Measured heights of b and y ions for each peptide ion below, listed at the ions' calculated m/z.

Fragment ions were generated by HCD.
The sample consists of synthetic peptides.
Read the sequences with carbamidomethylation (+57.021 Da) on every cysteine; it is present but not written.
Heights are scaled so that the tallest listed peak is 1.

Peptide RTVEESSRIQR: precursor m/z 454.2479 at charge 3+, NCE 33
[175.12] 0.600 (y1)
[208.63] 0.030 (y3++)
[243.64] 0.030 (b4++)
[258.16] 0.070 (b2)
[286.68] 0.040 (y4++)
[303.18] 0.240 (y2)
[308.16] 0.010 (b5++)
[330.20] 0.070 (y5++)
[357.22] 0.390 (b3)
[373.72] 0.980 (y6++)
[416.26] 0.410 (y3)
[438.24] 0.630 (y7++)
[473.24] 0.370 (b8++)
[486.27] 0.700 (b4)
[502.76] 0.160 (y8++)
[529.78] 0.090 (b9++)
[552.29] 0.320 (y9++)
[593.81] 0.410 (b10++)
[602.82] 1.000 (y10++)
[615.31] 0.430 (b5)
[702.34] 0.070 (b6)
[789.37] 0.040 (b7)

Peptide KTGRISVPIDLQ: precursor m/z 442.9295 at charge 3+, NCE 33
[147.08] 1.000 (y1)
[260.16] 0.110 (y2)
[371.73] 0.270 (b7++)
[420.26] 0.280 (b8++)
[443.27] 0.120 (b4)
[476.80] 0.110 (b9++)
[520.81] 0.020 (y9++)
[534.31] 0.630 (b10++)
[590.86] 0.030 (b11++)
[643.39] 0.030 (b6)
[742.46] 0.330 (b7)
[952.59] 0.020 (b9)
[1067.62] 0.190 (b10)

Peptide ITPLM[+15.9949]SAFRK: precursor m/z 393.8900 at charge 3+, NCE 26
[215.14] 0.170 (b2)
[378.20] 0.040 (y6++)
[434.74] 0.080 (y7++)
[450.28] 0.030 (y3)
[483.27] 1.000 (y8++)
[521.32] 0.020 (y4)
[533.79] 0.180 (y9++)
[608.35] 0.090 (y5)
[755.39] 0.130 (y6)
[868.47] 0.050 (y7)

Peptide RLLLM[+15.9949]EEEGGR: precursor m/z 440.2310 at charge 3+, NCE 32
[175.12] 0.080 (y1)
[232.14] 0.040 (y2)
[248.68] 0.010 (b4++)
[270.19] 0.070 (b2)
[289.16] 0.390 (y3)
[322.20] 0.050 (b5++)
[383.28] 0.460 (b3)
[418.20] 0.580 (y4)
[496.36] 1.000 (b4)
[547.25] 0.270 (y5)
[643.40] 0.160 (b5)
[676.29] 0.300 (y6)
[772.44] 0.090 (b6)
[823.33] 0.020 (y7)
[901.48] 0.020 (b7)

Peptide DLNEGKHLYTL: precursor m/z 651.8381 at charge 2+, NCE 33
[132.10] 0.180 (y1)
[229.12] 0.570 (b2)
[233.15] 1.000 (y2)
[343.16] 0.220 (b3)
[396.21] 0.100 (y3)
[397.69] 0.210 (b7++)
[454.24] 0.240 (b8++)
[472.20] 0.070 (b4)
[480.76] 0.020 (y8++)
[535.77] 0.120 (b9++)
[537.78] 0.150 (y9++)
[586.29] 0.070 (b10++)
[594.32] 0.040 (y10++)
[646.36] 0.110 (y5)
[657.32] 0.020 (b6)
[774.45] 0.030 (y6)
[794.38] 0.090 (b7)
[831.47] 0.160 (y7)
[907.46] 0.210 (b8)
[960.51] 0.080 (y8)
[1070.53] 0.110 (b9)
[1074.56] 0.130 (y9)

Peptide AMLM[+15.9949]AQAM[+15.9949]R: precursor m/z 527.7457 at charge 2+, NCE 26
[175.12] 0.090 (y1)
[203.08] 0.460 (b2)
[261.13] 0.110 (y4++)
[316.17] 0.260 (b3)
[322.15] 0.090 (y2)
[370.16] 0.160 (y6++)
[393.19] 0.240 (y3)
[426.71] 1.000 (y7++)
[463.20] 0.160 (b4)
[492.23] 0.160 (y8++)
[521.25] 0.300 (y4)
[534.24] 0.070 (b5)
[592.29] 0.780 (y5)
[662.30] 0.030 (b6)
[733.34] 0.030 (b7)
[739.32] 0.670 (y6)
[852.41] 0.490 (y7)

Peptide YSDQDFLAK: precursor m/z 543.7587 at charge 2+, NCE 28
[147.11] 0.150 (y1)
[218.15] 0.250 (y2)
[251.10] 0.420 (b2)
[331.23] 0.150 (y3)
[361.20] 0.010 (y6++)
[366.13] 0.060 (b3)
[418.71] 0.020 (y7++)
[462.23] 0.030 (y8++)
[478.30] 0.180 (y4)
[494.19] 0.020 (b4)
[593.33] 0.210 (y5)
[609.22] 0.030 (b5)
[721.39] 0.220 (y6)
[756.28] 0.020 (b6)
[836.41] 0.830 (y7)
[923.45] 1.000 (y8)

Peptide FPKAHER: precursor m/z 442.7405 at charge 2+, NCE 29
[175.12] 0.100 (y1)
[245.13] 0.070 (b2)
[304.16] 0.020 (y2)
[320.68] 0.220 (y5++)
[369.21] 1.000 (y6++)
[373.22] 0.030 (b3)
[441.22] 0.120 (y3)
[444.26] 0.020 (b4)
[512.26] 0.410 (y4)
[640.35] 0.360 (y5)
[710.36] 0.020 (b6)
[737.41] 0.150 (y6)

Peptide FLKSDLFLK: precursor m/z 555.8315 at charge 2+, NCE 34
[147.11] 1.000 (y1)
[260.20] 0.510 (y2)
[261.16] 0.200 (b2)
[425.76] 0.250 (y7++)
[482.30] 0.150 (y8++)
[520.35] 0.120 (y4)
[591.31] 0.150 (b5)
[635.38] 0.110 (y5)
[704.40] 0.400 (b6)
[722.41] 0.490 (y6)
[850.50] 0.930 (y7)
[963.59] 0.190 (y8)
[964.55] 0.120 (b8)

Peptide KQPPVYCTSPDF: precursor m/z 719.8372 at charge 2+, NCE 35
[166.09] 0.140 (y1)
[257.16] 0.150 (b2)
[281.11] 0.240 (y2)
[354.21] 0.050 (b3)
[378.17] 1.000 (y3)
[465.20] 0.120 (y4)
[550.33] 0.170 (b5)
[713.40] 0.100 (b6)
[873.43] 0.040 (b7)
[974.48] 0.040 (b8)
[1061.51] 0.110 (b9)
[1182.51] 0.090 (y10)
[1273.59] 0.010 (b11)

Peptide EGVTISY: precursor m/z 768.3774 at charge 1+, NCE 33
[182.08] 0.312 (y1)
[187.07] 0.406 (b2)
[269.11] 1.000 (y2)
[286.14] 0.656 (b3)
[387.19] 1.000 (b4)
[500.27] 0.156 (b5)
[587.30] 0.094 (b6)